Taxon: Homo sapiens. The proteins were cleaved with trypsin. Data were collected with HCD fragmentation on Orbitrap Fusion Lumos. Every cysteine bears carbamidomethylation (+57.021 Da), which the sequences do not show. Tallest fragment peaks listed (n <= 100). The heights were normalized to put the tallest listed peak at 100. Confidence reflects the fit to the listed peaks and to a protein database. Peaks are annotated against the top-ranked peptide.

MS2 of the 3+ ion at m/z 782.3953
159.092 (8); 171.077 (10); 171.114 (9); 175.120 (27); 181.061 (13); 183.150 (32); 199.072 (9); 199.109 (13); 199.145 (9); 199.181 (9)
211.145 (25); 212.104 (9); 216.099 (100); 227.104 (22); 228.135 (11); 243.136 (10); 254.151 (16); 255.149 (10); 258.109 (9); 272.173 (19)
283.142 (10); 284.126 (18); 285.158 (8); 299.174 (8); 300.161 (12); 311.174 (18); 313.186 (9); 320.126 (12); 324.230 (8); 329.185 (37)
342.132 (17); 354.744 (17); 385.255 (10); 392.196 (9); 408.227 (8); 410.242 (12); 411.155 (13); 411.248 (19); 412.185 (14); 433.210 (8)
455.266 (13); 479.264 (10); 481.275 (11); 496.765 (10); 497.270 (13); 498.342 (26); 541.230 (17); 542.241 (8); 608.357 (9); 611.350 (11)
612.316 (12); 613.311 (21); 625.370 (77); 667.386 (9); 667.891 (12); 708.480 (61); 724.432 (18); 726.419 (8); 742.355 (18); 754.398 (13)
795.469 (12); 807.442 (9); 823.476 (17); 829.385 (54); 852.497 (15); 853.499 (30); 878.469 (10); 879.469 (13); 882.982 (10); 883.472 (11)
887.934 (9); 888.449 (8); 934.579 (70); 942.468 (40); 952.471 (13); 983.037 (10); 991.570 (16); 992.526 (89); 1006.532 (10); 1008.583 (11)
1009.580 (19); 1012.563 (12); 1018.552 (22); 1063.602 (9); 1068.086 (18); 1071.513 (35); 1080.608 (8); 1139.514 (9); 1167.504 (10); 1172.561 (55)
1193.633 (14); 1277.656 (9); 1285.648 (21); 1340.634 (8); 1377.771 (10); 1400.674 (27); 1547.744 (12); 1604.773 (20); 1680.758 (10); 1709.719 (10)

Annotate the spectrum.
175.120 -> y1 +R | 411.248 -> y3 +VH | 613.311 -> y5 +SD | 742.355 -> y6 +E | 829.385 -> y7 +S | 942.468 -> y8 +L | 1071.513 -> y9 +E | 1172.561 -> y10 +T | 1285.648 -> y11 +L | 1400.674 -> y12 +N(+0.98) | 1547.744 -> y13 +F | 1604.773 -> y14 +G | 887.934 -> y16++ +GL | 952.471 -> y17++ +E | 216.099 -> b2 +SQ | 329.185 -> b3 +I | 199.072 -> b2-NH3 | 311.174 -> b3-H2O | 228.135 -> internal GLG | 320.126 -> internal GFN(+0.98) | 433.210 -> internal LGFN(+0.98)

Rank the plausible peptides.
{"SQILEGLGFN(+0.98)LTELSESDVHR": 0.99}